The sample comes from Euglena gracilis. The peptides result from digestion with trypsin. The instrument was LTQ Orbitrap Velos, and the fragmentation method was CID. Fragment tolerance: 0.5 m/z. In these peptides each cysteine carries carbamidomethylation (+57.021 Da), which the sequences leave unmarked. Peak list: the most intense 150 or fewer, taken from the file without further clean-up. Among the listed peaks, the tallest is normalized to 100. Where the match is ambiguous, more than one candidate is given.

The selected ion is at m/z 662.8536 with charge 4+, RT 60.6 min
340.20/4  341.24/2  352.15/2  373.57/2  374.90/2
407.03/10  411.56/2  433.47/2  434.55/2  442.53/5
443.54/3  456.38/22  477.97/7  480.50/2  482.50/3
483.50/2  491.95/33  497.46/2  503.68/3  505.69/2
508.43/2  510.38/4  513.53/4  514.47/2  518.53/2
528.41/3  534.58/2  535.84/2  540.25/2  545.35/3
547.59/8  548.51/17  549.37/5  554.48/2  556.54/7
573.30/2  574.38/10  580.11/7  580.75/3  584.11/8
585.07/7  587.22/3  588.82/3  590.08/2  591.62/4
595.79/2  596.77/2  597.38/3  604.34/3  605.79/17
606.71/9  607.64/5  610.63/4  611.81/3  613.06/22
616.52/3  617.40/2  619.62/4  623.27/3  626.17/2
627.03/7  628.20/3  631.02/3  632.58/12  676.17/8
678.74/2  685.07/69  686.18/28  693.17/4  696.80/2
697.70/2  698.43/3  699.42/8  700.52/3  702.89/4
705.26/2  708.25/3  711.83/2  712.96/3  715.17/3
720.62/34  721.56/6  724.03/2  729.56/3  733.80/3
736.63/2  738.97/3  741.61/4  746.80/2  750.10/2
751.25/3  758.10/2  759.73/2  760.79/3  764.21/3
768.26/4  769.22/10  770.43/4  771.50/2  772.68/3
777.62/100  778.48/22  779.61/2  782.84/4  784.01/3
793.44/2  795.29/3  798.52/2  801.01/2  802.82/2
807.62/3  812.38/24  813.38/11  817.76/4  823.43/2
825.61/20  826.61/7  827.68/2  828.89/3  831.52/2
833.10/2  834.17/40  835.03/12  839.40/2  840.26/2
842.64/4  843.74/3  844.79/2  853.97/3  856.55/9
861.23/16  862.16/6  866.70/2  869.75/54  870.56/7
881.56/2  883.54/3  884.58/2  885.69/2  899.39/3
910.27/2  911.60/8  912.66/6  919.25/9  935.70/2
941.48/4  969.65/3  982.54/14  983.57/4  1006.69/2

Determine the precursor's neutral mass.
With 1.00728 as the proton mass, (m/z − 1.00728) × 4 = 2647.385 Da.

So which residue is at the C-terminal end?
That is lysine (K).

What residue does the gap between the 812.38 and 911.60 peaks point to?
The step is 99.22; valine (V) has residue mass 99.07 and matches it.

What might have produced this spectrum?
1. NPKPFDIVAINAGSMSPEQAAHLLK (0.99)

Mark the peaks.
510.38 y4, 547.59 y10++, 685.07 y13++, 720.62 y14++, 777.62 y15++, 834.17 y16++, 869.75 y17++, 919.25 y18++, 340.20 b3, 699.42 b6, 812.38 b7, 407.03 b7++, 911.60 b8, 456.38 b8++, 982.54 b9, 491.95 b9++, 548.51 b10++, 605.79 b11++, 613.06 y11++ or y18+++, 700.52 b6 isotope, 813.38 b7 isotope, 912.66 b8 isotope, 983.57 b9 isotope

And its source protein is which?
Glyceraldehyde-3-phosphate dehydrogenase (A0A0S3IUP6), residues 149 to 173 (not unique: other genes encoding it, 1).

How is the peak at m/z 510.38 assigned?
m/z 510.38 = y4; the last 4 residues (HLLK), charge 1+.

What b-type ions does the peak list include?
b3, b6, b7, b8, b9, b10 and b11.

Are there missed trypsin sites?
No.